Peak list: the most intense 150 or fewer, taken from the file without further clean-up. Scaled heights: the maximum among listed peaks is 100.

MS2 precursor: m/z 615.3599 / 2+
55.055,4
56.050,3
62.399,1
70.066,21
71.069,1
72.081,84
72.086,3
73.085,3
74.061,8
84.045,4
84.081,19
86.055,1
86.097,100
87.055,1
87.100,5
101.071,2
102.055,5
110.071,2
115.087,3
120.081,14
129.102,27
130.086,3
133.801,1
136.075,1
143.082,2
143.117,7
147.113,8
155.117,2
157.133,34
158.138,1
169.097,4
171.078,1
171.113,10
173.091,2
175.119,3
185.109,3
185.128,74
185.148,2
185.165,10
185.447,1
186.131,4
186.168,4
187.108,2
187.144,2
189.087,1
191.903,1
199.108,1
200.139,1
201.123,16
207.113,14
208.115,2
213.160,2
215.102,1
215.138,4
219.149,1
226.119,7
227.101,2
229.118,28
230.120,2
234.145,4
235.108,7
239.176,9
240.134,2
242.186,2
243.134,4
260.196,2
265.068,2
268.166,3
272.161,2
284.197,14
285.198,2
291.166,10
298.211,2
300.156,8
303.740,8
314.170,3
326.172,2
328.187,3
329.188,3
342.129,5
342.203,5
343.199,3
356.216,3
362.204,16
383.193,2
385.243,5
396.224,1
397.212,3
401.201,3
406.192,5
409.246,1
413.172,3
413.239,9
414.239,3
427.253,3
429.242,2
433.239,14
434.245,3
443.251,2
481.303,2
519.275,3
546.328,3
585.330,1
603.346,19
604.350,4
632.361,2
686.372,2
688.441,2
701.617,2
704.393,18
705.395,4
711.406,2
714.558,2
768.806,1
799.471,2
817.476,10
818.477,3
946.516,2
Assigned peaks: 147.113 = y1 +K, 234.145 = y2 +S, 291.166 = y3 +G, 362.204 = y4 +A, 433.239 = y5 +A, 546.328 = y6 +L, 603.346 = y7 +G, 704.393 = y8 +T, 817.476 = y9 +L, 409.246 = y9^2, 946.516 = y10 +E, 185.128 = b2 +LA, 284.197 = b3 +V, 413.239 = b4 +E, 129.102 = y1-18, 130.086 = y1-17, 585.330 = y7-18, 799.471 = y9-18, 157.133 = a2, 385.243 = a4, 115.087 = internal AA-28, 143.082 = internal AA, 143.117 = internal AV-28, 171.113 = internal AV, 187.144 = internal LT-28, 201.123 = internal VE-28, 215.138 = internal LT, 229.118 = internal VE, 243.134 = internal EL, 272.161 = internal LTG, 300.156 = internal AVE, 342.203 = internal VEL, 343.199 = internal TGLA, 401.201 = internal ELTG, 443.251 = internal VELT, 72.081 = imm V, 74.061 = imm T, 84.045 = imm E-18, 84.081 = imm K-17, 86.097 = imm L/I, 102.055 = imm E, 73.085 = imm V M+1, 87.100 = imm L/I M+1, 158.138 = a2 M+1, 230.120 = internal VE M+1, 285.198 = b3 M+1, 414.239 = b4 M+1, 434.245 = y5 M+1, 604.350 = y7 M+1, 705.395 = y8 M+1, 818.477 = y9 M+1
Top hit: LAVELTGLAAGSK
ID confidence: confident, 99%
Mods: none
Chemical formula: C54H96N14O18
Calculated mass: 1228.7027 Da
Precursor mass error: +2.1 ppm
Intensity explained: 74%
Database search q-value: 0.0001
Protein match: Glycine--tRNA ligase beta subunit (glyS, A0A3F3GXN6)
Protein positions: 52-64
Species: Fructobacillus tropaeoli
Measured neutral mass: 1228.705 Da

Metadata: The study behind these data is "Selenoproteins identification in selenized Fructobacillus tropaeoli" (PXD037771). Biological source: Fructobacillus tropaeoli. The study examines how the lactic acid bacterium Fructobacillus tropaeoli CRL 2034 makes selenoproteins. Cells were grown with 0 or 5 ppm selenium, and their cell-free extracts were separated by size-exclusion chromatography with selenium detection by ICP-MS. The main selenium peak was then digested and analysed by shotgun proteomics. Sample conditions: strain: CRL 2034; material: cell-free extract; medium: MRSf; time: 24 h growth; extract: size-exclusion chromatography selenium peak fraction, trypsin digest. The sample was digested using trypsin. How were the spectra acquired? On Q Exactive HF, using HCD.